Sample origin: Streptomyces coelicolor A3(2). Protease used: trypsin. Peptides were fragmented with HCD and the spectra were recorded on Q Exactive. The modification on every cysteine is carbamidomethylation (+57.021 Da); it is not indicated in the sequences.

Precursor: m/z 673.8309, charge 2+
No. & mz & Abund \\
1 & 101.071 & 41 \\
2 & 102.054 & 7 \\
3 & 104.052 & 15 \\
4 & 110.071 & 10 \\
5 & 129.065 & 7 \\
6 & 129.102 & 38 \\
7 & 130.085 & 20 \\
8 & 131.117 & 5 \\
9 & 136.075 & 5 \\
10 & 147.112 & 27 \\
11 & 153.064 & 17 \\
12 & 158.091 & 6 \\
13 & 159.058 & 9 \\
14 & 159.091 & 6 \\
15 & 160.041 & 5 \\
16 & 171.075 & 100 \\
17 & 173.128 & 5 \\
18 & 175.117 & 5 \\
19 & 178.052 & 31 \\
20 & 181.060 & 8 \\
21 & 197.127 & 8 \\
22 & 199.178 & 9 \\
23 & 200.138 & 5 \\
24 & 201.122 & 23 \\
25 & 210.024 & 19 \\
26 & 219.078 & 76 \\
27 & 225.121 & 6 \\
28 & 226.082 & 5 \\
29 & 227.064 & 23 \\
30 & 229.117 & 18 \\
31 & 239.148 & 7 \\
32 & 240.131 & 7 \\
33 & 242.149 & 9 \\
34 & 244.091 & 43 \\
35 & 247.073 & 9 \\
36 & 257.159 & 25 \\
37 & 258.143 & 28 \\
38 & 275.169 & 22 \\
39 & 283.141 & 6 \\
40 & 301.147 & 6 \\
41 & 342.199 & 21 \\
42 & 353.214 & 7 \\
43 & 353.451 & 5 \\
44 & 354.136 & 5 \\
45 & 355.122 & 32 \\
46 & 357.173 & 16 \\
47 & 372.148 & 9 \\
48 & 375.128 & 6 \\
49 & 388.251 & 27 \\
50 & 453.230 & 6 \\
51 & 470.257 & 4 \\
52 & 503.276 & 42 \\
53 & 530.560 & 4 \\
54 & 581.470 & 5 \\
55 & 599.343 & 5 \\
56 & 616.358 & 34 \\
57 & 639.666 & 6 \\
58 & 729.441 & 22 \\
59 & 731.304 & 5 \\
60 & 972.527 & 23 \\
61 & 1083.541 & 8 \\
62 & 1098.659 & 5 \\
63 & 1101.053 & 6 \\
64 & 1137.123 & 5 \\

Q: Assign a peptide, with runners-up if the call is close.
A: DMQDQLLDLQK [very high, 99%]

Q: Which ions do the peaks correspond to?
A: imm Q 101.071, imm M 104.052, y1-H2O 129.102, y1-NH3 130.085, y1 147.112, a2 219.078, b2 247.073, y2-H2O 257.159, y2-NH3 258.143, y2 275.169, internal LLD 342.199, internal DQL 357.173, internal QDQ 372.148, b3 375.128, y3 388.251, internal DQLL 470.257, y4 503.276, y5-NH3 599.343, y5 616.358, y6 729.441, b6 731.304, y8 972.527, y9-NH3 1083.541

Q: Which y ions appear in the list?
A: y1, y2, y3, y4, y5, y6 and y8.

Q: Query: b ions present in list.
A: b2, b3 and b6.

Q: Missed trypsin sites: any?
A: None were missed.